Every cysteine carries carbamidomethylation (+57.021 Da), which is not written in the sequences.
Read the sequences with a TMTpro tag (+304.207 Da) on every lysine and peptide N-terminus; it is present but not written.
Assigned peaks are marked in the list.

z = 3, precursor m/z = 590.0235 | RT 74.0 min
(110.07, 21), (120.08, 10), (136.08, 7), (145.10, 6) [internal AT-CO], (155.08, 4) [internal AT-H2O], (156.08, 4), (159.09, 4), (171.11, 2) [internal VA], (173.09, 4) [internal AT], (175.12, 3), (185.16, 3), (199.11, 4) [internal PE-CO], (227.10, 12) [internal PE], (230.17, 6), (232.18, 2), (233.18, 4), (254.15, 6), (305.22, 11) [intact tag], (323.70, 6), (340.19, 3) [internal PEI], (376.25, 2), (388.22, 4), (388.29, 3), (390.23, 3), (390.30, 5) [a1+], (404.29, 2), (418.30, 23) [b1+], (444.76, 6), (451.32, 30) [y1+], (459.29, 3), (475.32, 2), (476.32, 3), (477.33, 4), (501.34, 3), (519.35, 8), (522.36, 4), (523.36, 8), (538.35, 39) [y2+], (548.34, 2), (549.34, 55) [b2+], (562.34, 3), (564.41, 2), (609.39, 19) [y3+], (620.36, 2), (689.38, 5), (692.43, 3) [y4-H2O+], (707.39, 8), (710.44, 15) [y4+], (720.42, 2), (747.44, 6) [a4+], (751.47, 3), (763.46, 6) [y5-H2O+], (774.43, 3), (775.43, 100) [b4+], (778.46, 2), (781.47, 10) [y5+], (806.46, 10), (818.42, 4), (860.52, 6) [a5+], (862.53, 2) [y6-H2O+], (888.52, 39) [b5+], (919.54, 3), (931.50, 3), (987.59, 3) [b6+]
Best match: LMPEIVATASK 0.99
Mods: only the fixed ones | Formula: C67[13C]14H140N14[15N]4O22S | Monoisotopic mass: 1767.0461 Da | Backbone bonds with an ion: 9 of 10 | Protein: Stalled ribosome sensor GCN1 (GCN1, Q92616) | Order not fixed by the main ion series: P3-E4

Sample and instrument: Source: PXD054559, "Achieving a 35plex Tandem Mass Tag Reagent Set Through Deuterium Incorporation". The sample was obtained from Homo sapiens. The protein sample was treated with trypsin for digestion. Fragment ions were generated by HCD.